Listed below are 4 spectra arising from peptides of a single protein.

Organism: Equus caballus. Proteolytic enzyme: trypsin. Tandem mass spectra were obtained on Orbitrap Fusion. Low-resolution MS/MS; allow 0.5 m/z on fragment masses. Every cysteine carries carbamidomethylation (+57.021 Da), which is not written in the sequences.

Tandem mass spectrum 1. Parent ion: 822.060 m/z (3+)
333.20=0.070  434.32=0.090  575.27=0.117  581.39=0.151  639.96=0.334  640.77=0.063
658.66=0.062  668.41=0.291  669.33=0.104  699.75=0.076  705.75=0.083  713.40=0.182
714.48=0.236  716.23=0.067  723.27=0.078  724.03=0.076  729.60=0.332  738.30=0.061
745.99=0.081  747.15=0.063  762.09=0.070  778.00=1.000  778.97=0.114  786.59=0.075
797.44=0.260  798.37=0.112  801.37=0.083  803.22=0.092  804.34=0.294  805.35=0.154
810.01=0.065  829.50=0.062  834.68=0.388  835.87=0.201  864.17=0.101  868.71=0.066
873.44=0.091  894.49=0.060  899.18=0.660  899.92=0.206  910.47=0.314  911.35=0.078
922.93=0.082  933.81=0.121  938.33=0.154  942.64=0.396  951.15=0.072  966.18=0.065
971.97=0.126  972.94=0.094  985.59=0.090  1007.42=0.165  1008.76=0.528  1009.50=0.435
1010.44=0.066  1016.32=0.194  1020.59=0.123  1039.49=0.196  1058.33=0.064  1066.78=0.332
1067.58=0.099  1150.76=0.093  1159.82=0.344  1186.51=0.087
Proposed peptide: VVHHEFTLGEEFELESFTGEK, 99%
Fragment matches: y3 (333.20) | y4 (434.32) | b10^2 (575.27) | y5 (581.39) | b11^2 (639.96) | y11^2 (658.66) | y6 (668.41) | y6 M+1 (669.33) | b12^2 (713.40) | b13^2 (778.00) | y7 (797.44) | y7 M+1 (798.37) | b14^2 (834.68) | b15^2 (899.18) | y8 (910.47) | y8 M+1 (911.35) | b16^2 (942.64) | b17^2 (1016.32) | b9 (1020.59) | y9 (1039.49) | b18^2 (1066.78) | b20-H2O^2 (1150.76) | b20^2 (1159.82) | y10 (1186.51)

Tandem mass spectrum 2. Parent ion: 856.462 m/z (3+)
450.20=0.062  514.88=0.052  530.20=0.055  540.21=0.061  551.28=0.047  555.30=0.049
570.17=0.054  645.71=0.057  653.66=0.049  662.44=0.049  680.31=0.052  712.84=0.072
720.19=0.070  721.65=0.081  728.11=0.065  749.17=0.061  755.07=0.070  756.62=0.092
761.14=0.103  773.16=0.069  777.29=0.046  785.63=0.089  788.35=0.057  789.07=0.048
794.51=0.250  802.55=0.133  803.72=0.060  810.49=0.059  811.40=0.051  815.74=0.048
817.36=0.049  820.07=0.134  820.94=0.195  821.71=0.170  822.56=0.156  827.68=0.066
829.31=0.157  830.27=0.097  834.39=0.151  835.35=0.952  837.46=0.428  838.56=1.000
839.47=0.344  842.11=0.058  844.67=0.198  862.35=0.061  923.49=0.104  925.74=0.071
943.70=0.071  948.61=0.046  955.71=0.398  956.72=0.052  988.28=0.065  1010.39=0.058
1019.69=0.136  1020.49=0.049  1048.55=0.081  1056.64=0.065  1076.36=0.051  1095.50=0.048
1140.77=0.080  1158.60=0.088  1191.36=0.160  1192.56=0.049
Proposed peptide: SVTELKGDIITNTM(ox)TLGDIVFKR, 99%
Fragment matches: y3 (450.20) | b5 (530.20) | y5 (662.44) | y13^2 (756.62) | y6 (777.29) | y21^3 (794.51) | y7 (834.39) | y17^2 (955.71) | y18^2 (1019.69) | y9 (1048.55) | b10 (1056.64) | y21^2 (1191.36)

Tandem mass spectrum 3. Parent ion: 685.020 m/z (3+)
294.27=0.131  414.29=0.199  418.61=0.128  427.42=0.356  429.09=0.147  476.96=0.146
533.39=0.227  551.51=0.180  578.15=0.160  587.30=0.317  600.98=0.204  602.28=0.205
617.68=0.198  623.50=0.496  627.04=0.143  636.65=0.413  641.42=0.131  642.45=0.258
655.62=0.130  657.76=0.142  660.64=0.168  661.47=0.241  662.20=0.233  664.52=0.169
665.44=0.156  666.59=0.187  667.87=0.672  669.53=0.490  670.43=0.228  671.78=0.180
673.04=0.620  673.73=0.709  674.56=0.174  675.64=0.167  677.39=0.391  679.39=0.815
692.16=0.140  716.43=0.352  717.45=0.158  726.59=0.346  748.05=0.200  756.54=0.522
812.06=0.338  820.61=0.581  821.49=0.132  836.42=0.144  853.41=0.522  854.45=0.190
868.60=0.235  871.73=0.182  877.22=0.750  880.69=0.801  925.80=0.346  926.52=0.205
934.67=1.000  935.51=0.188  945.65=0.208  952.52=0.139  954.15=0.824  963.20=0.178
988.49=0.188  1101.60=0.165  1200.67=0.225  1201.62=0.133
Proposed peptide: GKDLKETSEIVHNGNHFK, 99%
Fragment matches: y2 (294.27) | b4 (414.29) | y7^2 (427.42) | y8^2 (476.96) | y9^2 (533.39) | b10^2 (551.51) | b16^3 (587.30) | b11^2 (600.98) | y5 (602.28) | y16^3 (623.50) | b17^3 (636.65) | y11^2 (641.42) | b12^2 (669.53) | precursor-H2O^3 (679.39) | y12^2 (692.16) | y6 (716.43) | y6 M+1 (717.45) | b13^2 (726.59) | y13^2 (756.54) | b15^2 (812.06) | y14^2 (820.61) | y7-NH3 (836.42) | y7 (853.41) | y7 M+1 (854.45) | y15^2 (877.22) | b16^2 (880.69) | y16^2 (934.67) | y8 (952.52) | b17^2 (954.15) | b9 (988.49) | b10 (1101.60) | b11 (1200.67) | b11 M+1 (1201.62)

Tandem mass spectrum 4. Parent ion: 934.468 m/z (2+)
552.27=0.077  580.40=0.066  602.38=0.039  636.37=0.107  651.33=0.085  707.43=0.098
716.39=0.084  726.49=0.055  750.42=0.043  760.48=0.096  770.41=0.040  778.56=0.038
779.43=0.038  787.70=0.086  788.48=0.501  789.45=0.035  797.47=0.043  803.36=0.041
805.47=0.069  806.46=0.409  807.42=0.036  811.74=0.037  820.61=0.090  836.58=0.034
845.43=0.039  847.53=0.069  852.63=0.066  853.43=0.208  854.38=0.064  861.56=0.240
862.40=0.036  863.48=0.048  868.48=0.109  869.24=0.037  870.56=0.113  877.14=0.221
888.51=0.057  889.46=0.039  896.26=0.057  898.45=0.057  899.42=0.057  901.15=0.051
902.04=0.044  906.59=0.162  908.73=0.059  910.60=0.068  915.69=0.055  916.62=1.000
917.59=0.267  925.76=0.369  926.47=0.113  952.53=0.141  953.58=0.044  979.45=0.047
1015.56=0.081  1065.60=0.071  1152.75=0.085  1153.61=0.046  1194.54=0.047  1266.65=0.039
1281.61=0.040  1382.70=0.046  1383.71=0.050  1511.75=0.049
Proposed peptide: DLKETSEIVHNGNHFK, 99%
Fragment matches: y5 (602.38) | y6 (716.39) | b7 (803.36) | y14^2 (820.61) | y7 (853.43) | y7 M+1 (854.38) | b15^2 (861.56) | y15^2 (877.14) | a8 (888.51) | b8-H2O (898.45) | b8-NH3 (899.42) | b8 (916.62) | b8 M+1 (917.59) | precursor-H2O^2 (925.76) | y8 (952.53) | y8 M+1 (953.58) | b9 (1015.56) | y9 (1065.60) | b10 (1152.75) | b10 M+1 (1153.61) | y10 (1194.54) | b11 (1266.65) | y11 (1281.61) | y12 (1382.70) | y12 M+1 (1383.71) | y13 (1511.75)

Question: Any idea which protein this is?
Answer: Fatty acid-binding protein, liver (FABP1, F6UL59).

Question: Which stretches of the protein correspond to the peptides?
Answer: GKDLKETSEIVHNGNHFK (32-49), DLKETSEIVHNGNHFK (34-49), VVHHEFTLGEEFELESFTGEK (58-78), SVTELKGDIITNTMTLGDIVFKR (99-121).

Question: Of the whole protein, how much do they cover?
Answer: Residues covered: 62; residues in the protein: 126; coverage: 49%.